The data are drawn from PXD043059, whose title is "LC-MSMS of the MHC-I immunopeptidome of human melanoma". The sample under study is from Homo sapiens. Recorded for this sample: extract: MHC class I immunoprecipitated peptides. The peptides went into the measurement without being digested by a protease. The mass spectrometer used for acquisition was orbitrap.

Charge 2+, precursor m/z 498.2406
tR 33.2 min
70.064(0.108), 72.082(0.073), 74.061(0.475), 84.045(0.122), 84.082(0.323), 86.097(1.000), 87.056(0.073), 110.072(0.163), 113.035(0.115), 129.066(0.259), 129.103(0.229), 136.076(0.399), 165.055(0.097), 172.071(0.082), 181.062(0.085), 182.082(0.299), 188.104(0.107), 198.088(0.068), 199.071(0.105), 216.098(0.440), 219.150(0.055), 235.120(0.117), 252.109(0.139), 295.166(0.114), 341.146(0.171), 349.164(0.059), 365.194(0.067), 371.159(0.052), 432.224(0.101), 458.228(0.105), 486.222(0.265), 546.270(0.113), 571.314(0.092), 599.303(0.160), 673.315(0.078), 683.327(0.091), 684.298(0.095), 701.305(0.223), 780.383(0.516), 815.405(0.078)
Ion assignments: 182.082: y1 +Y, 295.166: y2 +L, 432.224: y3 +H, 546.270: y4 +N, 683.327: y5 +H, 780.383: y6 +P, 216.098: b2 +TN, 701.305: b6, 198.088: b2-H2O, 199.071: b2-NH3, 74.061: a1, 188.104: a2, 673.315: a6, 235.120: int(PH), 252.109: int(HN), 349.164: int(NPH), 365.194: int(NHL), 486.222: int(PHNH), 599.303: int(PHNHL), 70.064: immonium P, 86.097: immonium L/I, 87.056: immonium N, 110.072: immonium H, 136.076: immonium Y
Candidate peptides: {"TNPHNHLY": "secure, 99%"}
PTMs: none
Error: +4.6 ppm
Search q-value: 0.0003
From protein: ER membrane protein complex subunit 2 (EMC2, Q15006)
Protein positions: 184-191
Organism: Homo sapiens
Stretches of unproven order: T1-N2